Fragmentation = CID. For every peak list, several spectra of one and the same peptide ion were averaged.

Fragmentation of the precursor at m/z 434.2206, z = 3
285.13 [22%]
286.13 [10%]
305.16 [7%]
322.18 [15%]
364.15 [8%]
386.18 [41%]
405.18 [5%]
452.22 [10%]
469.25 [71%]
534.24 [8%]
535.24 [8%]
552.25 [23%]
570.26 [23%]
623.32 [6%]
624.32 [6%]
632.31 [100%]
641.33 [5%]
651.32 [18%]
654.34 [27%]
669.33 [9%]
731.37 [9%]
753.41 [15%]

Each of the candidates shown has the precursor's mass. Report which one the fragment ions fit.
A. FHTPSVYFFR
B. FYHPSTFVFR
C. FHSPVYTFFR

Which one? A, FHTPSVYFFR. Matched b and y ions: 8 for A, 1 for B and 4 for C.

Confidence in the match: 0.99
Marked peaks: 285.13: b2, 286.13: int(TPS), 305.16: y2-NH3, 322.18: y2, 386.18: b3, 452.22: y3-NH3, 469.25: y3, 552.25: b5-H2O, 570.26: b5, 632.31: y4, 641.33: a6, 651.32: b6-H2O, 669.33: b6, 731.37: y5